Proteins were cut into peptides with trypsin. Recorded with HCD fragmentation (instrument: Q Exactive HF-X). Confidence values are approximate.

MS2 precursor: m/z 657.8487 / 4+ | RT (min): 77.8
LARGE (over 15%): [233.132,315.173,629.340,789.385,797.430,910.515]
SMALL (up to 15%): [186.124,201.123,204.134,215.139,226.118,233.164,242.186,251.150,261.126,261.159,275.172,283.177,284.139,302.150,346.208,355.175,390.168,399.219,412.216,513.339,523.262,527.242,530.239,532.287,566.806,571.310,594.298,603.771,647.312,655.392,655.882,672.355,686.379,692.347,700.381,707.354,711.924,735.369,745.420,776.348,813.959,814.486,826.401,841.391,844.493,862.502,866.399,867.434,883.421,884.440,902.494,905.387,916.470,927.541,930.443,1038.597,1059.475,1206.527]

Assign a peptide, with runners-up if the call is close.
M[Oxidation]LEEKEEPGFLTGLKIPAPWAAGK
Confidence: firm, 99%
Close rivals: -

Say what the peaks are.
186.124 (y2-H2O), 204.134 (y2), 215.139 (internal LT), 233.132 (a2), 233.164 (internal FL-CO), 242.186 (internal LK), 261.126 (b2), 261.159 (internal FL), 275.172 (y3), 284.139 (internal PW), 302.150 (internal PGF), 315.173 (y6++), 346.208 (y4), 355.175 (internal APW), 390.168 (b3), 399.219 (y8++), 523.262 (internal PAPWA), 530.239 (b9++), 532.287 (y5), 603.771 (b10++), 629.340 (y6), 647.312 (b5), 655.392 (y13++), 700.381 (y7), 711.924 (y14++), 776.348 (b6), 797.430 (y8), 813.959 (y16++), 841.391 (b7-CH4SO), 862.502 (y17++), 905.387 (b7), 910.515 (y9), 916.470 (b16++), 1038.597 (y10), 1059.475 (b9), 1206.527 (b10)

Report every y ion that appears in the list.
y2, y3, y4, y5, y6, y7, y8, y9, y10, y13, y14, y16 and y17.

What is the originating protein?
HECT domain E3 ubiquitin protein ligase 4 (Hectd4, E9Q2E4), residues 1045 to 1068.

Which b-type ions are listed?
b2, b3, b5, b6, b7, b9, b10 and b16.